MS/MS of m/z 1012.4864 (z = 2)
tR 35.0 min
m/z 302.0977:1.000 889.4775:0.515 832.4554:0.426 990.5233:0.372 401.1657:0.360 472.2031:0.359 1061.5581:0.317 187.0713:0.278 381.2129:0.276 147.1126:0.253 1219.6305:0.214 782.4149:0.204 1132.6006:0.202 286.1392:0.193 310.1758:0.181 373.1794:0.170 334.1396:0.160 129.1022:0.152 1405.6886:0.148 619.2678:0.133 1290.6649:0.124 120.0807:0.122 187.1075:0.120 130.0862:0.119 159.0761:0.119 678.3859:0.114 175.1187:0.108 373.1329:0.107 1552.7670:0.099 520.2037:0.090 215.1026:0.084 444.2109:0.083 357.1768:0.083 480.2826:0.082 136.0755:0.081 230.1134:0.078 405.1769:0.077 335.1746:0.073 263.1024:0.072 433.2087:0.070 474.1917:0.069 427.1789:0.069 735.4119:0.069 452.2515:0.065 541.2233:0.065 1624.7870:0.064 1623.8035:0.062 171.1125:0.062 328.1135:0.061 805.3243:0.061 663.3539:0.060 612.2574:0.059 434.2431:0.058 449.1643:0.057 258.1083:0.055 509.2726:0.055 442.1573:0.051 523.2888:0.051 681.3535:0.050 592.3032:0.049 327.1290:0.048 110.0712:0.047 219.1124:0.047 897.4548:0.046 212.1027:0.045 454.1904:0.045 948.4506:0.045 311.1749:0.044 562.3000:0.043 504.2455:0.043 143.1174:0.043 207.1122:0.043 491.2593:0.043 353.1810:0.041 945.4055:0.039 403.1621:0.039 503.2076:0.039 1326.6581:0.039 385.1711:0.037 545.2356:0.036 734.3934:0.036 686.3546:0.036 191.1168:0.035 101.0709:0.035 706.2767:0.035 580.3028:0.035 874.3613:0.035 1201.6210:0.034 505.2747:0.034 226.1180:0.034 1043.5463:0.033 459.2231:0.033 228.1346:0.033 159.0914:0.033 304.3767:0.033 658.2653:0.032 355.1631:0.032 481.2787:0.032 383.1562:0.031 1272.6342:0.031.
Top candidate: DADVAFDASAATGPGPAVTYK
Posterior probability: 99%
Chemical formula: C89H134N22O32
Mass error: +2.4 ppm
Measured neutral mass: 2022.958 Da
Order not shown by the fragments: D1-A2, P14-G15, P16-T19
Ion assignments:
mz,ion
147.1126,y1 +K
310.1758,y2 +Y
678.3859,y6
832.4554,y8 +PG
889.4775,y9 +G
990.5233,y10 +T
1061.5581,y11 +A
1132.6006,y12 +A
1219.6305,y13 +S
1290.6649,y14 +A
1405.6886,y15 +D
1552.7670,y16 +F
1623.8035,y17 +A
187.0713,b2 +DA
302.0977,b3 +D
401.1657,b4 +V
472.2031,b5 +A
619.2678,b6 +F
129.1022,y1-H2O
130.0862,y1-NH3
1043.5463,y11-H2O
1201.6210,y13-H2O
383.1562,b4-H2O
454.1904,b5-H2O
874.3613,b9-H2O
159.0761,a2
444.2109,a5
143.1174,int VA-CO
171.1125,int VA
187.1075,int DV-CO
191.1168,int AF-CO
212.1027,int GPG
215.1026,int DV
219.1124,int AF
226.1180,int GPA
230.1134,int ASA
263.1024,int FD
286.1392,int ADV
334.1396,int AFD
357.1768,int ADVA
405.1769,int AFDA
433.2087,int DVAF
523.2888,int PGPAVT
120.0807,imm F
136.0755,imm Y

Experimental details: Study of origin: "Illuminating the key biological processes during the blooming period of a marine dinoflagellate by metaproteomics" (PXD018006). The material is from Prorocentrum donghaiense. Recorded for this sample: material: cells (field phytoplankton); setting: coastal sea, dinoflagellate bloom area; extract: tryptic peptides, high-pH reversed-phase fraction. The digesting enzyme was trypsin. Setup: Q Exactive HF, HCD.